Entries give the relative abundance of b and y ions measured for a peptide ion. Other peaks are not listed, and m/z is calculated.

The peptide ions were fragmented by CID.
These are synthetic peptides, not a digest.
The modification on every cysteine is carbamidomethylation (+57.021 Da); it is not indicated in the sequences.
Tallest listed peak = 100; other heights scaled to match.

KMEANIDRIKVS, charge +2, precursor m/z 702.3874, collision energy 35
205.118 | 1 [y2];
260.143 | 2 [b2];
333.213 | 2 [y3];
344.178 | 1 [b6++];
359.216 | 1 [y6++];
389.185 | 3 [b3];
446.297 | 2 [y4];
460.222 | 2 [b4];
479.742 | 2 [b8++];
508.298 | 1 [y9++];
536.284 | 6 [b9++];
572.820 | 3 [y10++];
574.265 | 1 [b5];
600.332 | 55 [b10++];
602.398 | 17 [y5];
638.340 | 16 [y11++];
649.866 | 100 [b11++];
687.349 | 3 [b6];
717.425 | 7 [y6];
802.376 | 14 [b7];
830.509 | 6 [y7];
944.552 | 9 [y8];
958.477 | 3 [b8];
1015.589 | 11 [y9];
1071.562 | 11 [b9];
1144.632 | 10 [y10];
1199.656 | 1 [b10];
1275.673 | 8 [y11]

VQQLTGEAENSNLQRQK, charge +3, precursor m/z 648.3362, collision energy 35
228.134 | 5 [b2];
275.171 | 1 [y2];
280.169 | 1 [y4++];
336.711 | 1 [y5++];
356.193 | 2 [b3];
393.733 | 1 [y6++];
431.272 | 1 [y3];
437.249 | 1 [y7++];
469.277 | 2 [b4];
494.270 | 1 [y8++];
558.791 | 1 [y9++];
559.331 | 1 [y4];
570.325 | 1 [b5];
594.310 | 1 [y10++];
627.346 | 1 [b6];
658.831 | 2 [y11++];
672.415 | 1 [y5];
687.342 | 13 [y12++];
737.866 | 18 [y13++];
756.389 | 1 [b7];
786.458 | 1 [y6];
794.408 | 22 [y14++];
827.426 | 1 [b8];
834.919 | 1 [b15++];
858.437 | 100 [y15++];
873.490 | 1 [y7];
898.948 | 1 [b16++];
922.466 | 1 [y16++];
956.468 | 1 [b9];
987.533 | 1 [y8]

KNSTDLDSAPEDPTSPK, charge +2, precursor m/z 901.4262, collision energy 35
330.177 | 1 [b3];
331.198 | 4 [y3];
431.201 | 1 [b8++];
431.225 | 1 [b4];
432.245 | 1 [y4];
471.232 | 1 [y9++];
515.246 | 1 [b10++];
529.298 | 100 [y5];
546.252 | 15 [b5];
572.262 | 1 [y11++];
637.281 | 1 [b12++];
644.325 | 12 [y6];
659.336 | 9 [b6];
686.317 | 1 [y13++];
736.331 | 1 [b14++];
773.368 | 4 [y7];
774.363 | 39 [b7];
779.847 | 1 [b15++];
780.357 | 1 [y15++];
828.373 | 2 [b16++];
837.379 | 7 [y16++];
861.395 | 9 [b8];
870.420 | 86 [y8];
932.432 | 33 [b9];
941.457 | 18 [y9];
1028.490 | 54 [y10];
1029.485 | 22 [b10];
1143.516 | 26 [y11];
1158.527 | 9 [b11];
1256.600 | 37 [y12];
1273.554 | 93 [b12];
1370.607 | 1 [b13];
1371.627 | 7 [y13];
1471.655 | 2 [b14];
1472.675 | 6 [y14];
1558.687 | 10 [b15];
1559.707 | 13 [y15];
1655.740 | 1 [b16];
1673.750 | 5 [y16]

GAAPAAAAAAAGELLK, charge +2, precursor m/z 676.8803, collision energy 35
200.103 | 1 [b3];
260.197 | 7 [y2];
297.156 | 1 [b4];
368.193 | 3 [b5];
373.281 | 10 [y3];
386.732 | 1 [y8++];
422.250 | 1 [y9++];
439.230 | 11 [b6];
493.287 | 1 [y11++];
502.324 | 9 [y4];
510.267 | 12 [b7];
559.345 | 37 [y5];
577.332 | 100 [y13++];
581.304 | 21 [b8];
612.851 | 22 [y14++];
630.382 | 25 [y6];
648.370 | 12 [y15++];
652.341 | 22 [b9];
701.419 | 22 [y7];
723.378 | 21 [b10];
772.456 | 21 [y8];
794.416 | 30 [b11];
843.493 | 20 [y9];
851.437 | 8 [b12];
914.531 | 16 [y10];
980.480 | 14 [b13];
985.568 | 7 [y11];
1056.605 | 2 [y12];
1093.564 | 17 [b14];
1153.658 | 9 [y13];
1206.648 | 29 [b15];
1224.695 | 2 [y14]

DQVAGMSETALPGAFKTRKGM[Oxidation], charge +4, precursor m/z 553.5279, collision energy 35
166.053 | 1 [y1];
244.093 | 60 [b2];
246.143 | 1 [y6+++];
295.165 | 1 [y7+++];
304.663 | 1 [y5++];
318.845 | 1 [y8+++];
343.161 | 35 [b3];
351.170 | 2 [y3];
370.203 | 16 [y10+++];
407.897 | 3 [y11+++];
414.198 | 16 [b4];
431.576 | 2 [y12+++];
442.245 | 3 [y7++];
465.259 | 19 [y13+++];
471.220 | 3 [b5];
477.763 | 3 [y8++];
506.274 | 6 [y9++];
507.271 | 3 [y4];
508.273 | 5 [y14+++];
580.964 | 11 [y16+++];
599.971 | 42 [y17+++];
602.260 | 9 [b6];
608.318 | 4 [y5];
611.342 | 43 [y11++];
620.981 | 1 [b18+++];
623.650 | 100 [y18+++];
646.861 | 47 [y12++];
663.679 | 1 [b19+++];
682.686 | 3 [b20+++];
689.292 | 5 [b7];
697.385 | 50 [y13++];
736.413 | 2 [y6];
761.906 | 13 [y14++];
802.393 | 1 [b16++];
805.422 | 24 [y15++];
818.335 | 3 [b8];
870.942 | 2 [y16++];
883.482 | 1 [y7];
899.453 | 12 [y17++];
919.383 | 1 [b9];
930.967 | 1 [b18++];
934.971 | 1 [y18++];
954.519 | 1 [y8];
990.420 | 7 [b10];
1011.540 | 1 [y9];
1048.535 | 1 [y20++];
1103.504 | 1 [b11]

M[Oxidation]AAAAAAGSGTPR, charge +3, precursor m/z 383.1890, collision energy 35
175.119 | 1 [y1];
187.113 | 1 [y3++];
219.080 | 11 [b2];
259.140 | 5 [y5++];
272.172 | 6 [y2];
287.651 | 100 [y6++];
290.117 | 7 [b3];
323.169 | 3 [y7++];
361.154 | 16 [b4];
373.219 | 5 [y3];
430.241 | 24 [y4];
432.191 | 10 [b5];
465.244 | 3 [y11++];
500.762 | 15 [y12++];
503.228 | 47 [b6];
517.273 | 5 [y5];
574.265 | 40 [b7];
574.294 | 40 [y6];
631.287 | 11 [b8];
645.331 | 1 [y7];
718.319 | 1 [b9]

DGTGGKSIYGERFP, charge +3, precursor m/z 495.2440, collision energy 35
173.056 | 1 [b2];
210.124 | 1 [y3++];
258.624 | 1 [b6++];
263.139 | 4 [y2];
274.103 | 2 [b3];
274.645 | 2 [y4++];
302.140 | 1 [b7++];
331.125 | 1 [b4];
358.682 | 1 [b8++];
388.146 | 1 [b5];
419.240 | 3 [y3];
440.214 | 5 [b9++];
441.229 | 2 [y7++];
468.725 | 2 [b10++];
484.745 | 2 [y8++];
516.241 | 1 [b6];
533.246 | 1 [b11++];
548.283 | 4 [y4];
577.304 | 5 [y10++];
605.304 | 28 [y5];
605.814 | 28 [y11++];
611.297 | 100 [b12++];
656.338 | 4 [y12++];
684.831 | 6 [b13++];
684.849 | 6 [y13++];
716.357 | 3 [b8];
768.367 | 6 [y6];
879.421 | 1 [b9];
881.452 | 1 [y7];
936.442 | 1 [b10];
968.484 | 1 [y8];
1221.586 | 1 [b12]

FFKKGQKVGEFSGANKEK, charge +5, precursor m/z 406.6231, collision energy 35
147.113 | 17 [y1];
173.436 | 2 [y4+++];
184.450 | 1 [b4+++];
197.115 | 3 [y5+++];
202.629 | 3 [y3++];
212.123 | 2 [b3++];
216.122 | 3 [y6+++];
245.133 | 12 [y7+++];
246.143 | 4 [b6+++];
259.650 | 16 [y4++];
276.155 | 36 [y2];
276.171 | 36 [b4++];
288.841 | 2 [b7+++];
294.156 | 9 [y8+++];
295.144 | 27 [b2];
295.169 | 27 [y5++];
304.681 | 3 [b5++];
321.864 | 7 [b8+++];
323.680 | 25 [y6++];
337.170 | 5 [y9+++];
340.871 | 7 [b9+++];
356.177 | 6 [y10+++];
367.196 | 83 [y7++];
368.711 | 31 [b6++];
383.885 | 21 [b10+++];
389.200 | 21 [y11+++];
431.898 | 20 [y12+++];
432.758 | 53 [b7++];
432.908 | 53 [b11+++];
440.730 | 46 [y8++];
482.292 | 23 [b8++];
493.591 | 100 [y14+++];
504.605 | 33 [b14+++];
505.251 | 23 [y9++];
510.803 | 15 [b9++];
518.293 | 53 [y4];
533.762 | 24 [y10++];
536.290 | 26 [y15+++];
542.619 | 14 [b15+++];
551.334 | 8 [b4];
575.324 | 42 [b10++];
583.296 | 18 [y11++];
585.318 | 17 [b16+++];
589.330 | 13 [y5];
608.355 | 10 [b5];
628.332 | 5 [b17+++];
646.352 | 19 [y6];
647.344 | 30 [y12++];
648.859 | 15 [b11++];
692.375 | 7 [b12++];
720.885 | 25 [b13++];
733.384 | 8 [y7];
736.414 | 2 [b6];
739.884 | 3 [y14++];
756.404 | 12 [b14++];
803.931 | 1 [y15++];
813.425 | 3 [b15++];
864.509 | 1 [b7];
877.473 | 1 [b16++];
880.452 | 1 [y8];
963.577 | 1 [b8];
1020.599 | 1 [b9]

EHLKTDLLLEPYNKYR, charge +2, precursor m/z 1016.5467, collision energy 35
338.182 | 2 [y2];
380.193 | 9 [b3];
466.277 | 2 [y3];
508.288 | 2 [b4];
532.311 | 1 [b9++];
541.785 | 1 [y8++];
580.320 | 3 [y4];
598.327 | 1 [y9++];
609.336 | 2 [b5];
645.359 | 1 [b11++];
654.869 | 1 [y10++];
712.383 | 1 [y11++];
724.362 | 10 [b6];
743.383 | 2 [y5];
762.906 | 2 [y12++];
826.954 | 13 [y13++];
837.446 | 5 [b7];
840.436 | 100 [y6];
883.496 | 26 [y14++];
929.491 | 1 [b15++];
950.531 | 12 [b8];
952.025 | 23 [y15++];
969.479 | 50 [y7];
1063.615 | 17 [b9];
1082.563 | 46 [y8];
1192.657 | 31 [b10];
1195.647 | 29 [y9];
1289.710 | 1 [b11];
1308.731 | 38 [y10];
1423.758 | 20 [y11];
1452.773 | 1 [b12];
1524.806 | 32 [y12];
1566.816 | 1 [b13];
1652.901 | 12 [y13];
1694.911 | 2 [b14];
1765.985 | 4 [y14];
1857.974 | 2 [b15]

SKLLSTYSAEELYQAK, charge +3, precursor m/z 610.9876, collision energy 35
216.134 | 5 [b2];
218.150 | 10 [y2];
255.140 | 1 [y4++];
265.171 | 1 [b5++];
311.682 | 2 [y5++];
329.218 | 9 [b3];
346.208 | 17 [y3];
376.203 | 4 [y6++];
397.226 | 7 [b7++];
440.724 | 15 [y7++];
440.742 | 15 [b8++];
442.302 | 26 [b4];
476.243 | 15 [y8++];
476.261 | 15 [b9++];
509.272 | 100 [y4];
519.759 | 8 [y9++];
529.334 | 10 [b5];
540.782 | 20 [b10++];
601.290 | 5 [y10++];
605.304 | 38 [b11++];
622.356 | 34 [y5];
630.382 | 5 [b6];
651.814 | 4 [y11++];
661.846 | 40 [b12++];
695.330 | 22 [y12++];
743.377 | 16 [b13++];
751.398 | 39 [y6];
793.445 | 16 [b7];
807.406 | 14 [b14++];
808.414 | 20 [y14++];
842.925 | 24 [b15++];
880.441 | 28 [y7];
880.477 | 28 [b8];
951.478 | 15 [y8];
951.515 | 15 [b9];
1038.510 | 6 [y9];
1080.557 | 5 [b10];
1209.600 | 8 [b11];
1322.684 | 1 [b12]